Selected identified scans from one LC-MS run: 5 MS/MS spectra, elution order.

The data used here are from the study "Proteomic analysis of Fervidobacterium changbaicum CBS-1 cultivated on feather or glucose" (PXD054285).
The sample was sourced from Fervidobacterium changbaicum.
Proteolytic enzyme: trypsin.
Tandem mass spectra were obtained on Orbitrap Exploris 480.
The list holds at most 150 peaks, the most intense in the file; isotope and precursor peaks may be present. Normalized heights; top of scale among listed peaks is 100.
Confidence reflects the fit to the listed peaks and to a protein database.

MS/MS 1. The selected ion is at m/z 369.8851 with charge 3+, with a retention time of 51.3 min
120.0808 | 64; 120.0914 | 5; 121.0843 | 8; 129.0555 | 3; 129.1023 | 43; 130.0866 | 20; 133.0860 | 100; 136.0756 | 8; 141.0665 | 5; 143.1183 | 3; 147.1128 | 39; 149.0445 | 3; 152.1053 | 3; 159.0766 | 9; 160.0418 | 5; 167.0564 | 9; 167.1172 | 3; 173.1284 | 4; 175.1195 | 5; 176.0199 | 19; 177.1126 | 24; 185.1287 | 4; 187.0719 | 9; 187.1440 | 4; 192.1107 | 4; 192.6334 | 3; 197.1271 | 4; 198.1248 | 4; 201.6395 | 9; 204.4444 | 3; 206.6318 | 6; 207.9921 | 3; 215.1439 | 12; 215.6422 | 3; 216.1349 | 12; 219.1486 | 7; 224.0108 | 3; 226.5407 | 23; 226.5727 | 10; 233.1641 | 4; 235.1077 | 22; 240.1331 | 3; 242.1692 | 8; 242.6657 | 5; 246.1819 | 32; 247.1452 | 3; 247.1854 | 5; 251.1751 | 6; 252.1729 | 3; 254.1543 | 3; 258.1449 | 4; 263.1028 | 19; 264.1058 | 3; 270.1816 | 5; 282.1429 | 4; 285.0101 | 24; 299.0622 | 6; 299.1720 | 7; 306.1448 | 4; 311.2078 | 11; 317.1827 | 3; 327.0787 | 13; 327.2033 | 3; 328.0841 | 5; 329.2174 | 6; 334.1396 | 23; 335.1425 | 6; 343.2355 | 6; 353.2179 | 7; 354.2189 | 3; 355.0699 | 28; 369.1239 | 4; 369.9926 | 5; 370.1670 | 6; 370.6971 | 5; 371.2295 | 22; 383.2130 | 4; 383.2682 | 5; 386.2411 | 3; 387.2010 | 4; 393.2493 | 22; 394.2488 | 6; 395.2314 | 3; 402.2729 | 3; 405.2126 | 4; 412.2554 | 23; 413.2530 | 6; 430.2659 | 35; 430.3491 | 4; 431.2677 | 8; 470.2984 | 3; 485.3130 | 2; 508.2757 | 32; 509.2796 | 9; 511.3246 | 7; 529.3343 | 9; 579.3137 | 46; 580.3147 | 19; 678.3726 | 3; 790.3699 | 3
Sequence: SKLTVADFVK, secure, 99%
Chemical formula: C51H86N12O15
Precursor mass error: -0.1 ppm
Source protein: DAK2 domain-containing protein (CBS1_08250, A0ABX5QTW3)
Location: 102-111
Protein's organism: Fervidobacterium changbaicum
Explained peaks: y1 147.11 | y2 246.18 | y3 393.25 | y3^2 197.13 | y4 508.28 | y5 579.31 | b2 216.13 | b3 329.22 | b4 430.27 | b5 529.33 | y1-H2O 129.10 | y1-NH3 130.09 | b2-H2O 198.12 | b3-H2O 311.21 | b4-H2O 412.26 | b4-H2O^2 206.63 | b5-H2O 511.32 | a4 402.27 | internal-ADF 334.14 | internal-KLT 343.24 | F immonium 120.08 | F immonium+i 121.08 | y2+i 247.19 | internal-ADF+i 335.14 | y3+i 394.25 | b4+i 431.27 | y4+i 509.28 | y5+i 580.31

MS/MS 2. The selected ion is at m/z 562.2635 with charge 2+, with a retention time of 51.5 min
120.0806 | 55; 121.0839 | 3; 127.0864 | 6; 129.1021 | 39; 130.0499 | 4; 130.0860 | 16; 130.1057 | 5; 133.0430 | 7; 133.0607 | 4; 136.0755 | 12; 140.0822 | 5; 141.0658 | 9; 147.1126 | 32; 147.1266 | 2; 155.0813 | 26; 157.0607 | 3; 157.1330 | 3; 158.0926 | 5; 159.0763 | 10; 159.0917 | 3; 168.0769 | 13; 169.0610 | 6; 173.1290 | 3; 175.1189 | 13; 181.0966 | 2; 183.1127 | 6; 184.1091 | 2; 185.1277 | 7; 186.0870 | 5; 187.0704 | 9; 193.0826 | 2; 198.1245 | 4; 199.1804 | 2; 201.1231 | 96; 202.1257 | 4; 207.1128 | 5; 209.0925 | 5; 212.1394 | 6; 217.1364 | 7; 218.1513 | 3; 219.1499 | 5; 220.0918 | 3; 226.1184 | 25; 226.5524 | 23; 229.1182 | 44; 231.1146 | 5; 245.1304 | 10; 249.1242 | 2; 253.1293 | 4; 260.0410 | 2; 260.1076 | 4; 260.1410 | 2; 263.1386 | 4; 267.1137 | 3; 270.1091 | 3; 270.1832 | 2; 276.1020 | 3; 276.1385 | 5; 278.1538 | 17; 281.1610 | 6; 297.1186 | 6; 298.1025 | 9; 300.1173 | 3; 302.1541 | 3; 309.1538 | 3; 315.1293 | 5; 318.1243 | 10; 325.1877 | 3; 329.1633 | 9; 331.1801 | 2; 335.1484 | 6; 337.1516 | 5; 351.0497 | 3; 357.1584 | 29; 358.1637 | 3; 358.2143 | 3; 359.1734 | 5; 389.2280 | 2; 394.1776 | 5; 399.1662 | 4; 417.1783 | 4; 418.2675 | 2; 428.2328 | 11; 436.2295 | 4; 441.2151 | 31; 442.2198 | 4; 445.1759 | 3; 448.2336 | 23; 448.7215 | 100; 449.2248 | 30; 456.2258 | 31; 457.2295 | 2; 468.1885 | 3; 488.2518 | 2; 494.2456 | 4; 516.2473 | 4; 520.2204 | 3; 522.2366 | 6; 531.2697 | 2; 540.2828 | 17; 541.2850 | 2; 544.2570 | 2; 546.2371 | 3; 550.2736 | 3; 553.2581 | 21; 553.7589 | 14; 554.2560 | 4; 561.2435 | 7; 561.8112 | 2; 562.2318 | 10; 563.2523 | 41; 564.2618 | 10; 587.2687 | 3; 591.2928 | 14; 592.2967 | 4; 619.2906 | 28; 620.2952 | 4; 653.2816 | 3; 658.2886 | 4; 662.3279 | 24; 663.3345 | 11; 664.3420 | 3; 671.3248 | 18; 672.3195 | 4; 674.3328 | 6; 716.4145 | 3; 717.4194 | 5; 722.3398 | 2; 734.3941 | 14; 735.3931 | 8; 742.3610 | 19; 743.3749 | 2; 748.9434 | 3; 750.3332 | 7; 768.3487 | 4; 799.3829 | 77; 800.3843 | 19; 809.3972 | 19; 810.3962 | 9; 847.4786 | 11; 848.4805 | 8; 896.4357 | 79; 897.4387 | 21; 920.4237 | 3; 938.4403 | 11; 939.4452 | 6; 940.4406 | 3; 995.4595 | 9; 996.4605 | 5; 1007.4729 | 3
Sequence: QGEFVDLC[+57.0215]R, secure, 99%
Chemical formula: C47H74N14O16S
Precursor mass error: -0.3 ppm
Source protein: Threonine--tRNA ligase (thrS, A0ABX5QPW1)
Location: 177-185
Protein's organism: Fervidobacterium changbaicum
Explained peaks: y1 175.12 | y2 335.15 | y3 448.23 | y5 662.33 | y6 809.40 | y7 938.44 | y8 995.46 | b2 186.09 | b3 315.13 | y2-NH3 318.12 | y4-NH3 546.24 | y7-H2O 920.42 | b2-H2O 168.08 | b2-NH3 169.06 | b3-H2O 297.12 | b3-NH3 298.10 | b4-NH3 445.18 | b6-H2O 658.29 | a2 158.09 | precursor-H2O^2 553.26 | F immonium 120.08 | C(cam) immonium 133.04 | F immonium+i 121.08 | precursor-H2O^2+i 553.76 | precursor-H2O^2+2i 554.26 | y5+i 663.33 | y5+2i 664.34 | y6+i 810.40 | y7+i 939.45 | y7+2i 940.44 | y8+i 996.46
Probable co-eluting peptide: VEPGAMVYMK/2 at m/z 562.78, with y1 147.11 | b2 229.12 | y2 278.15 | y3 441.22 | y4 540.28 | y5 671.32 | y6 742.36 | y7 799.38 | y8 896.44

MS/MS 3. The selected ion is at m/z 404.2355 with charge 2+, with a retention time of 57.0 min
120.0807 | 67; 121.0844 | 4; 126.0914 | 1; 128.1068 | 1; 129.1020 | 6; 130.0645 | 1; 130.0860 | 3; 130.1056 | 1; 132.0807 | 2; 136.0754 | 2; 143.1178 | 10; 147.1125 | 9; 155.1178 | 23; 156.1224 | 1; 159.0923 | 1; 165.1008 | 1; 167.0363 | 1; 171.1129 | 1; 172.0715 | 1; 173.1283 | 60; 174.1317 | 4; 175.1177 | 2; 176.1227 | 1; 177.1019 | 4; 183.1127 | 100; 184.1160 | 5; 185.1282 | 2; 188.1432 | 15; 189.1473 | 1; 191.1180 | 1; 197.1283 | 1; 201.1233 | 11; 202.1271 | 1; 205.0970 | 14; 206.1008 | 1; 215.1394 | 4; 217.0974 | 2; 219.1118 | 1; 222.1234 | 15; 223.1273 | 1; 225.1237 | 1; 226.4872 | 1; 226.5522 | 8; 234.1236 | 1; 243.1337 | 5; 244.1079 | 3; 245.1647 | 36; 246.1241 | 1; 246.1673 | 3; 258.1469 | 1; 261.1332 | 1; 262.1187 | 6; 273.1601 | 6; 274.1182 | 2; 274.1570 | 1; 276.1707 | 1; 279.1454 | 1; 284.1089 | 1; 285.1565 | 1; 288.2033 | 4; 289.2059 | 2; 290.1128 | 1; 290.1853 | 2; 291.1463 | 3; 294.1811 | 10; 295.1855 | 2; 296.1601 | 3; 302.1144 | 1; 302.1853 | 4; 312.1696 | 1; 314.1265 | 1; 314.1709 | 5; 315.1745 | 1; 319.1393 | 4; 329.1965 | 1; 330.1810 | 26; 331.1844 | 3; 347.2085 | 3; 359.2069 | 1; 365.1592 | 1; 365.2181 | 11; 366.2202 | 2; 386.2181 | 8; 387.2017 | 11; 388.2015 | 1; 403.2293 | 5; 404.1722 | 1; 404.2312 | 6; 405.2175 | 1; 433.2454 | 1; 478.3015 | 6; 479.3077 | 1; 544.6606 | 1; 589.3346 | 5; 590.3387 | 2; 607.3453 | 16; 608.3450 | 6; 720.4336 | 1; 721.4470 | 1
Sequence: SLEIAFK, secure, 99%
Chemical formula: C38H62N8O11
Precursor mass error: +3.3 ppm
Source protein: 1-acyl-sn-glycerol-3-phosphate acyltransferase (CBS1_04090, A0ABX5QRC5)
Location: 184-190
Protein's organism: Fervidobacterium changbaicum
Explained peaks: y1 147.11 | y2 294.18 | y3 365.22 | y4 478.30 | y5 607.35 | y6 720.43 | b2 201.12 | y1-H2O 129.10 | y1-NH3 130.09 | y2-H2O 276.17 | y3-H2O 347.21 | y5-H2O 589.33 | b2-H2O 183.11 | a2 173.13 | precursor^2 404.23 | internal-IA 185.13 | internal-AF-CO 191.12 | internal-LE-CO 215.14 | internal-AF 219.11 | internal-LE-H2O 225.12 | internal-LE 243.13 | internal-EIA-H2O 296.16 | internal-EIA 314.17 | F immonium 120.08 | F immonium+i 121.08 | y1-H2O+i 130.11 | a2+i 174.13 | b2-H2O+i 184.12 | b2+i 202.13 | y2+i 295.19 | internal-EIA+i 315.17 | y3+i 366.22 | y4+i 479.31 | y5-H2O+i 590.34 | y5+i 608.35

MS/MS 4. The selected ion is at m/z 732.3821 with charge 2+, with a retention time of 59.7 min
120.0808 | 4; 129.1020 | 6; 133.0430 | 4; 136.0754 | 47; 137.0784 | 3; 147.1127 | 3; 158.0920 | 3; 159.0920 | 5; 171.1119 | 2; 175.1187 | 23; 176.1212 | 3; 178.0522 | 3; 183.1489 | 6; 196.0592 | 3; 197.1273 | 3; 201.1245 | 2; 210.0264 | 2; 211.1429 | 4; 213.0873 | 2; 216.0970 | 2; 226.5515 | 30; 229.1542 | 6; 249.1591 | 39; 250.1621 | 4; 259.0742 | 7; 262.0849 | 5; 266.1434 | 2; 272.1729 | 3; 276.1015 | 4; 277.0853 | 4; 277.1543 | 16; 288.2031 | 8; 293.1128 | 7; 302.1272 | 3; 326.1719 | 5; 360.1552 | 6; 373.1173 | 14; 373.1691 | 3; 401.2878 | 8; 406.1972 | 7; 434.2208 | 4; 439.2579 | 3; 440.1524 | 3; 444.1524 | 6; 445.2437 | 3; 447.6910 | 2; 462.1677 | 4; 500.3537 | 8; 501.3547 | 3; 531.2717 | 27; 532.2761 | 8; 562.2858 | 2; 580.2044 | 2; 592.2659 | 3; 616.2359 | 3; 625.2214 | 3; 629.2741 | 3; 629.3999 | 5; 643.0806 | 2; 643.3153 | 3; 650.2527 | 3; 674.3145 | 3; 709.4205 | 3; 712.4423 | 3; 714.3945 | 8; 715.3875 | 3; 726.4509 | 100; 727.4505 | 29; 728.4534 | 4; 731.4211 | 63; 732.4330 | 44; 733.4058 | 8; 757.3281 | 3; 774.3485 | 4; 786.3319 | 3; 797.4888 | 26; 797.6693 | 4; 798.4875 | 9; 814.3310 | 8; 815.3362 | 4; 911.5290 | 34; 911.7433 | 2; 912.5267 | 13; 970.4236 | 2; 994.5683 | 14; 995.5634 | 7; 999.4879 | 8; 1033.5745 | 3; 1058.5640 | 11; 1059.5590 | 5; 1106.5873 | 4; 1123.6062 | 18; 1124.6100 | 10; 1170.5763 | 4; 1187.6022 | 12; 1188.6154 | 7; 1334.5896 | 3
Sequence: LYEM[+15.9949]NAPEVIIR, secure, 99%
Chemical formula: C65H106N16O20S
Precursor mass error: +0.4 ppm
Source protein: DNA-directed RNA polymerase subunit beta' (rpoC, A0ABX5QT54)
Location: 565-576
Protein's organism: Fervidobacterium changbaicum
Explained peaks: y1 175.12 | y2 288.20 | y3 401.29 | y4 500.35 | y5 629.40 | y6 726.45 | y7 797.49 | y8 911.53 | y9 1058.56 | y10 1187.60 | b2 277.15 | b3 406.20 | y1-NH3 158.09 | y6-NH3 709.42 | y9-CH4SO 994.57 | y10-CH4SO 1123.61 | y10-NH3 1170.58 | b5-NH3 650.25 | b6-CH4SO 674.31 | a2 249.16 | internal-EM[+15.9949]-H2O 259.07 | internal-M[+15.9949]N 262.08 | internal-EM[+15.9949] 277.09 | internal-YE 293.11 | internal-PEV 326.17 | internal-PEVI 439.26 | internal-EM[+15.9949]NA 462.17 | Y immonium 136.08 | Y immonium+i 137.08 | y1+i 176.12 | a2+i 250.16 | y4+i 501.35 | y6+i 727.45 | y6+2i 728.45 | y7+i 798.49 | y8+i 912.53 | y9-CH4SO+i 995.56 | y9+i 1059.56 | y10-CH4SO+i 1124.61 | y10+i 1188.62

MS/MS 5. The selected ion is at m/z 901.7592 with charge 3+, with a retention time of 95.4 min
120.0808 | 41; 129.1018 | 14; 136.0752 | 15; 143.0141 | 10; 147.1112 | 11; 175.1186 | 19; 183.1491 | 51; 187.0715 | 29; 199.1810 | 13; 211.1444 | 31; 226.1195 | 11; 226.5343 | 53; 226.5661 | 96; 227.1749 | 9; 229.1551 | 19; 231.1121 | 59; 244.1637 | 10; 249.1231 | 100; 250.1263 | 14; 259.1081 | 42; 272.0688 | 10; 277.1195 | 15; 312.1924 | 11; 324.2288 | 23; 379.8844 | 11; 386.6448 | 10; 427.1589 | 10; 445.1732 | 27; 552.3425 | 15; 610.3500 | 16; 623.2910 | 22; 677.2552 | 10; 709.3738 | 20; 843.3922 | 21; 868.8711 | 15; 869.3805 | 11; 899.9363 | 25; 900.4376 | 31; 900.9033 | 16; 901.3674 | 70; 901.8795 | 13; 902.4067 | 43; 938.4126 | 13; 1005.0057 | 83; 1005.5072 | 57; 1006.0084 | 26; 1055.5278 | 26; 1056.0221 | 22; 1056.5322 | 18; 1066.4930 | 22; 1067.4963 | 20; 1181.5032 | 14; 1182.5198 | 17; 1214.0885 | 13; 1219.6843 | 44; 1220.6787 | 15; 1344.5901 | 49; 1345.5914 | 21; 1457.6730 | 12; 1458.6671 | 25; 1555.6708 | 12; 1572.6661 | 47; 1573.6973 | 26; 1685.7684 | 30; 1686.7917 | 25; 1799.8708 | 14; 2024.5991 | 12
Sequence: EFEGMTPILIDIYDQNDNRYEK, secure, 99%
Chemical formula: C119H179N29O41S
Precursor mass error: +0.9 ppm
Source protein: Carboxypeptidase regulatory-like domain-containing protein (CBS1_04235, A0ABX5QRC4)
Location: 473-494
Protein's organism: Fervidobacterium changbaicum
Explained peaks: y1 147.11 | y5 709.37 | y8 1066.49 | y9 1181.50 | y10 1344.59 | y11 1457.67 | y12 1572.67 | y13 1685.77 | y13^2 843.39 | y14^2 899.94 | y16^2 1005.01 | y17^2 1055.53 | y20^2 1214.09 | b2 277.12 | y1-H2O 129.10 | y12-NH3 1555.67 | b2-H2O 259.11 | b4-H2O 445.17 | b6-H2O 677.26 | a2 249.12 | internal-PI-CO 183.15 | internal-EG 187.07 | internal-IL-CO 199.18 | internal-PI 211.14 | internal-IL 227.17 | internal-TPI 312.19 | internal-PIL 324.23 | internal-PILID 552.34 | F immonium 120.08 | Y immonium 136.08 | a2+i 250.13 | y14^2+i 900.44 | y16^2+i 1005.51 | y16^2+2i 1006.01 | y17^2+i 1056.02 | y17^2+2i 1056.53 | y8+i 1067.50 | y10+i 1345.59